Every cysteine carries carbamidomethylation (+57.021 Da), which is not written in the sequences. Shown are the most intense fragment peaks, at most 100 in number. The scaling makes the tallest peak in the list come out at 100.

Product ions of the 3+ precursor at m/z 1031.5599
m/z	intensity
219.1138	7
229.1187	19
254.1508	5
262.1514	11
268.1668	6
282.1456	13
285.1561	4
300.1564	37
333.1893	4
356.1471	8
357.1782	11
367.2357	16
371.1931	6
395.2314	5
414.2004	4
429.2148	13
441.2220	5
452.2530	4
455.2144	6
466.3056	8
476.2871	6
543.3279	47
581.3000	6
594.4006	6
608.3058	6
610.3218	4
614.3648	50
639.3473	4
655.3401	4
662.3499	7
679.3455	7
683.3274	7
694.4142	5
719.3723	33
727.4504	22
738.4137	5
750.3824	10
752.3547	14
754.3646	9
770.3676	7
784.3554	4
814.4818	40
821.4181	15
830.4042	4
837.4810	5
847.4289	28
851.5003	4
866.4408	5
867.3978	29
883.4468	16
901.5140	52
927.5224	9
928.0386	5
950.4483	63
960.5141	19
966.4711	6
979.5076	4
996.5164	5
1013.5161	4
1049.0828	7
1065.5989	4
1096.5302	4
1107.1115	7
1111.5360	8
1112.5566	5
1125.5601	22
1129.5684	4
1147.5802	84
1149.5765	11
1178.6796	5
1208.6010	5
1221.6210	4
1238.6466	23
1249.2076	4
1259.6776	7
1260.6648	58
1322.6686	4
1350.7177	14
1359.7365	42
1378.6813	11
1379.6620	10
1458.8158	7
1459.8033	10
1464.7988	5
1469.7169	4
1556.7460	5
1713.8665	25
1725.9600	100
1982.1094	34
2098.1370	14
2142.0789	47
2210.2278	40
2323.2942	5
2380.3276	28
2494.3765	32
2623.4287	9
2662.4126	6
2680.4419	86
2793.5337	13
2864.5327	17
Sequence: EVALGENGIIDGAKPGLVVIDMSSIAPLASR
Assignment confidence: 99%
Chemical formula: C135H230N36O44S
Theoretical neutral mass: 3091.6587 Da
Precursor error: -0.3 ppm
Intensity explained: 63%
Bond coverage: 24 of 30
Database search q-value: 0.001
Protein: 2-hydroxy-3-oxopropionate reductase (garR, A0A7H8UDX8)
Precursor neutral mass: 3091.658 Da
Peak labels:
- y17, 1725.9600
- y27, 2680.4419
- y11, 1147.5802
- y12, 1260.6648
- y9, 901.5140
- y6, 614.3648
- y5, 543.3279
- y13, 1359.7365
- y8, 814.4818
- y22, 2210.2278
- b3, 300.1564
- y20, 1982.1094
- y25, 2494.3765
- y24, 2380.3276
- y7, 727.4504
- b2, 229.1187
- y29, 2864.5327
- b9, 883.4468
- internal PGLV, 367.2357
- b8-H2O, 752.3547
- b3-H2O, 282.1456
- y28, 2793.5337
- y2, 262.1514
- internal IDGA, 357.1782
- b30++, 1459.8033
- y18++, 927.5224
- y26, 2623.4287
- internal PGLVV, 466.3056
- b8, 770.3676
- y21++, 1049.0828
- y14, 1458.8158
- internal ALGE, 371.1931
- y27-H2O, 2662.4126
- b6-H2O, 581.3000
- internal PGL, 268.1668
- b9-NH3, 866.4408
- b4-H2O, 395.2314
- y23, 2323.2942
- internal NGI, 285.1561
- b5-H2O, 452.2530
- b10-NH3, 979.5076
- b13-H2O, 1221.6210
- y3, 333.1893
- y11-H2O, 1129.5684
- internal LGEN, 414.2004

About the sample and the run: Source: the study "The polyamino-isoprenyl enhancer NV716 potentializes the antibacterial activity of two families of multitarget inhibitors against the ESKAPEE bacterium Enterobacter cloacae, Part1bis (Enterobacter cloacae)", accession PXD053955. Organism: Enterobacter cloacae. Digestion protease: trypsin. Data acquired on Q Exactive Plus. Fragment peaks have been charge-reduced to 1+ wherever their charge could be determined.